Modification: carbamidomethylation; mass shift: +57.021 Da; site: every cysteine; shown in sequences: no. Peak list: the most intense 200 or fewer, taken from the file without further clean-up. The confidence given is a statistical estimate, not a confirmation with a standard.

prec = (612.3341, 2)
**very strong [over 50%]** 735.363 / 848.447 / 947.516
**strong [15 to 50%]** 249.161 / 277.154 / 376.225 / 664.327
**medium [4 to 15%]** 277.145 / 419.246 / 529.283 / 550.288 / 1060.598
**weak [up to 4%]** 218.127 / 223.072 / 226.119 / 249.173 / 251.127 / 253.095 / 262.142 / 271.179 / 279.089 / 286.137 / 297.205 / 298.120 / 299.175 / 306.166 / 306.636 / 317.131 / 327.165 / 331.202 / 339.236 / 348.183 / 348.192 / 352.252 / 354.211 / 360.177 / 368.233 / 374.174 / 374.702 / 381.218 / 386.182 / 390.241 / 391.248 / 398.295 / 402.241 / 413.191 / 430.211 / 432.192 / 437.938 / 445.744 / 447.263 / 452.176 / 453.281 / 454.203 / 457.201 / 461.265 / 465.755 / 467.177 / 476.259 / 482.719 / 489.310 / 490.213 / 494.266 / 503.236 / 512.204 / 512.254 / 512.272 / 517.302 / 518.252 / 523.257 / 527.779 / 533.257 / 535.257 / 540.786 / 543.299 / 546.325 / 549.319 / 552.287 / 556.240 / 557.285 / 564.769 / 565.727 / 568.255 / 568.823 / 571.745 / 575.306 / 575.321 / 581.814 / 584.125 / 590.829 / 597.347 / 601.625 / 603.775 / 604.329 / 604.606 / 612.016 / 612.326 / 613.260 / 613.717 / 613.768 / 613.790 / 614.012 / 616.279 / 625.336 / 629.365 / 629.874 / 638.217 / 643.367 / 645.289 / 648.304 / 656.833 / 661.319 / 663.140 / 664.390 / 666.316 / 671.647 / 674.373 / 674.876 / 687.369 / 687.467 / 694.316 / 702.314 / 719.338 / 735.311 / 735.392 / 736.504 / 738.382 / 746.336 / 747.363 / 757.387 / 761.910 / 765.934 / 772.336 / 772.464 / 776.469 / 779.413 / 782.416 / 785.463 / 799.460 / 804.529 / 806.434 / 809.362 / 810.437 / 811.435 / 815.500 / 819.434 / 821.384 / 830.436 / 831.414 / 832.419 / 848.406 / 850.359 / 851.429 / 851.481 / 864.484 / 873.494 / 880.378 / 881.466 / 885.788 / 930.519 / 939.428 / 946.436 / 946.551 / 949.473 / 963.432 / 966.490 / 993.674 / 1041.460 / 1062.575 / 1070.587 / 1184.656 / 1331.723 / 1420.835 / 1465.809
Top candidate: YLVLANMLMR
Match probability: 99%
Modified residues: none; Matched intensity: 66%; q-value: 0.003; Precursor neutral mass: 1222.654 Da
Assigned peaks: 249.161 is a2; 277.154 is b2; 376.225 is b3; 419.246 is y3; 430.211 is internal LANM; 489.310 is b4; 490.213 is internal NMLM; 533.257 is y4-NH3; 550.288 is y4; 664.327 is y5; 735.363 is y6; 831.414 is y7-NH3; 832.419 is y7-NH3 M+1; 848.447 is y7; 947.516 is y8; 1060.598 is y9

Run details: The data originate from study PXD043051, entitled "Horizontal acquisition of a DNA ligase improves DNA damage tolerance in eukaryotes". The sample is from Adineta vaga. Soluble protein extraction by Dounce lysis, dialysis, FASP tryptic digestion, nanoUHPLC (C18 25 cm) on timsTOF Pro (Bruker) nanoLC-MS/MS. Experimental condition: material: whole animal soluble protein extract. The digesting enzyme was trypsin. Instrument | timsTOF Pro.